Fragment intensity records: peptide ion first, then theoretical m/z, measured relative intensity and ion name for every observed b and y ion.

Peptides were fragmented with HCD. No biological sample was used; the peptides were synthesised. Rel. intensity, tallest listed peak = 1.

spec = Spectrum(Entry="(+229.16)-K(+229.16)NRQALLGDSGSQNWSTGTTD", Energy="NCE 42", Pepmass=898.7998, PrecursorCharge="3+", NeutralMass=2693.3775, mzs=[134.0448,235.0925,429.2897,493.3190,528.8375,585.3796,587.4281,641.9216,670.4324,701.4710,727.9458,771.4619,799.9726,843.4886,857.5721,907.5179,964.5393,1454.8844], intensities=[0.060,0.350,0.070,0.070,0.160,0.210,0.110,0.150,0.100,0.040,1.000,0.080,0.220,0.210,0.020,0.140,0.350,0.050], ann=["y1","y2","b3++","b4++","b5++","b6++","b1","b7++","b8++","b2","b9++","b10++","b11++","b12++","b3","b13++","b14++","b9"])

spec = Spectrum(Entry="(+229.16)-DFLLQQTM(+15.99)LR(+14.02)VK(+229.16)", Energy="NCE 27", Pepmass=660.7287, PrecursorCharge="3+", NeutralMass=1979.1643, mzs=[345.1971,376.2757,379.7761,475.3441,492.2656,503.8177,567.8469,605.3496,631.8762,688.4183,718.4337,744.9603,818.4945,846.4922], intensities=[1.000,0.830,0.170,0.680,0.340,0.100,0.090,0.850,0.140,0.170,0.330,0.180,0.180,0.230], ann=["b1","y1","y4++","y2","b2","y6++","y7++","b3","y8++","y9++","b4","y10++","y11++","b5"])

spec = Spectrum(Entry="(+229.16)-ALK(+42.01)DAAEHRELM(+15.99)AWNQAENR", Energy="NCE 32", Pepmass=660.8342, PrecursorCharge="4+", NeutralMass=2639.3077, mzs=[175.1190,289.1619,292.7021,301.2073,350.2156,385.7341,414.2914,418.2045,464.9193,489.2416,502.6140,551.6258,554.3034,575.3048,584.3969,617.3002,632.3540,637.3312,675.3456,696.8753,699.4238,731.3431,753.4173,770.4610,826.9350,835.8944,841.4981,862.4536,900.4157,917.4224,970.5406,988.4595], intensities=[0.300,0.510,0.190,0.200,0.330,0.090,0.300,0.370,0.150,0.700,0.210,0.510,0.090,0.100,0.160,0.560,0.080,0.050,0.060,0.140,0.810,1.000,0.190,0.160,0.210,0.070,0.100,0.180,0.070,0.140,0.130,0.070], ann=["y1","y2","b3++","b1","b4++","b5++","b2","y3","b10+++","y4","b11+++","b12+++","b8++","b13+++","b3","y5","b9++","b14+++","b15+++","b10++","b4","y6","b11++","b5","b12++","y13++","b6","b13++","y14++","y7","b7","y8"])

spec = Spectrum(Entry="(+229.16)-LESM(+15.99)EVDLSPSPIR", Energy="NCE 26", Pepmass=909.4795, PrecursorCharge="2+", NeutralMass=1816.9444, mzs=[175.1190,343.2543,385.2558,472.2878,559.3289,569.3406,656.3726,706.3643,769.4567,835.4069,884.4836,934.4753,983.5520,1049.5022,1112.5946,1162.5863,1249.6183,1259.6300,1346.6711,1475.7046,1643.8400], intensities=[0.160,0.270,0.050,0.290,0.080,0.120,0.110,0.030,1.000,0.090,0.090,0.050,0.090,0.440,0.040,0.060,0.100,0.020,0.060,0.050,0.030], ann=["y1","b1","y3","y4","b3","y5","y6","b4","y7","b5","y8","b6","y9","b7","y10","b8","b9","y11","b10","y13","b13"])

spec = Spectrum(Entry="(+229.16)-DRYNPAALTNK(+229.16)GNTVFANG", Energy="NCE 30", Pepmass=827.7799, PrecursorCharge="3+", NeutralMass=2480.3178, mzs=[190.0822,251.1528,261.1194,345.1971,389.7059,408.1878,438.2323,473.7508,509.2694,565.8114,616.3353,673.3568,778.4045,851.9857,852.4675,880.4964,937.5179,946.4944,988.0417,1017.5315,1037.5759,1111.1101,1130.6156,1146.6287,1250.6691], intensities=[0.579,0.158,0.211,0.316,0.263,0.158,0.105,0.632,1.000,0.526,0.368,0.158,0.211,0.421,0.316,0.158,0.526,0.158,0.737,0.263,0.789,0.421,0.105,0.158,0.053], ann=["y2","b2++","y3","b1","b4++","y4","b5++","b6++","b7++","b8++","b9++","b10++","b4","b11++","y15++","b12++","b13++","b6","b14++","b7","b15++","b16++","b8","b17++","y10"])

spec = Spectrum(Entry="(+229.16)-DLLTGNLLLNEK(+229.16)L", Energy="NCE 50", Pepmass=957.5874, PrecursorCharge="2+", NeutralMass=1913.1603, mzs=[345.1971,458.2812,489.3598,571.3653,672.4130,729.4344,732.4453,843.4774,956.5614], intensities=[1.000,0.280,0.040,0.110,0.030,0.040,0.020,0.080,0.020], ann=["b1","b2","y2","b3","b4","b5","y4","b6","b7"])

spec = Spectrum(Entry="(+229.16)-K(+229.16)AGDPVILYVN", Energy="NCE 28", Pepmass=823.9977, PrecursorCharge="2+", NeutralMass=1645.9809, mzs=[133.0608,232.1292,395.1925,508.2766,513.8210,570.3631,626.9051,708.4368,757.9709,817.4818,830.5136,1026.6348,1139.7189,1252.8030,1415.8662], intensities=[0.020,0.070,0.030,0.020,0.120,0.390,1.000,0.800,0.340,0.030,0.120,0.030,0.050,0.050,0.020], ann=["y1","y2","y3","y4","b6++","b7++","b8++","b9++","b10++","y7","b4","b6","b7","b8","b9"])

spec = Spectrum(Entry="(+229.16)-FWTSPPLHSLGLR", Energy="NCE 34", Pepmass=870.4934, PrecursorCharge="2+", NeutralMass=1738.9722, mzs=[175.1190,345.2245,377.2386,458.3085,495.2982,545.3406,563.3179,598.3267,641.8427,664.3656,682.3995,726.8955,751.3976,783.4375,795.4835,892.5363,989.5891,1058.5873,1076.6211,1177.6688,1195.6461,1363.7480,1565.8678], intensities=[0.280,0.090,1.000,0.040,0.060,0.160,0.370,0.140,0.220,0.390,0.180,0.240,0.470,0.060,0.090,0.130,0.730,0.150,0.300,0.350,0.050,0.370,0.070], ann=["y1","y3","b1","y4","y9++","y5","b2","b8++","b9++","b3","y6","b11++","b4","b12++","y7","y8","y9","b7","y10","y11","b8","y12","b12"])

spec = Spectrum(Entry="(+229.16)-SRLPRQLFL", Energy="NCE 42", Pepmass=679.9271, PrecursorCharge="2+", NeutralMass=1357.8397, mzs=[132.1019,279.1703,317.2022,420.2743,473.3033,484.3036,540.8456,586.3874,614.3798,676.4141,683.4402,773.4669,839.5413,886.5509], intensities=[0.085,0.644,0.288,1.000,0.610,0.458,0.356,0.153,0.559,0.068,0.254,0.813,0.085,0.475], ann=["y1","y2","b1","b5++","b2","b6++","b7++","b3","b8++","y5","b4","y6","b5","y7"])

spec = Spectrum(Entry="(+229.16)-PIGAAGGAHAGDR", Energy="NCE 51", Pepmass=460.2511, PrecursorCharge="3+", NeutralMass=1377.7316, mzs=[175.1190,278.1353,290.1459,327.2230,347.1674,406.1939,418.2045,440.3070,497.3285,555.2634,568.3656,626.3005,639.4027,683.3220,696.4242,740.3434,753.4457,811.3806,824.4828,939.4391], intensities=[0.890,0.150,0.030,0.050,0.230,0.010,0.770,0.330,1.000,0.120,0.610,0.020,0.140,0.020,0.180,0.060,0.180,0.020,0.020,0.030], ann=["y1","y5++","y2","b1","y3","y9++","y4","b2","b3","y5","b4","y6","b5","y7","b6","y8","b7","y9","b8","y11"])

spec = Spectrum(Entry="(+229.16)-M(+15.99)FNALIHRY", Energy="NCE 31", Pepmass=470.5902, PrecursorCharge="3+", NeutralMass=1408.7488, mzs=[238.1242,294.6663,338.1823,351.2083,377.2056,475.2412,524.2740,588.3253,638.3170,701.4093,709.3541,772.4464,822.4381,886.4894,935.5222], intensities=[0.130,0.080,0.080,0.040,0.190,0.690,0.100,1.000,0.330,0.320,0.510,0.140,0.140,0.010,0.020], ann=["y3++","y4++","y2","y5++","b1","y3","b2","y4","b3","y5","b4","y6","b5","y7","b6"])

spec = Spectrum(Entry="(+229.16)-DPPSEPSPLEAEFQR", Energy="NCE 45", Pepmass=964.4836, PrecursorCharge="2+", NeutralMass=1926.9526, mzs=[175.1190,303.1775,345.1971,442.2499,450.2459,495.2562,579.2885,626.3347,650.3256,755.3773,779.3682,892.4523,939.4621,989.5051,1076.5371,1173.5898,1389.6644,1486.7173,1583.7700], intensities=[0.310,0.060,1.000,0.110,0.180,0.020,0.040,0.060,0.210,0.130,0.060,0.050,0.070,0.120,0.030,0.230,0.030,0.030,0.050], ann=["y1","y2","b1","b2","y3","y8++","y4","b4","y5","b5","y6","y7","b7","y8","y9","y10","y12","y13","y14"])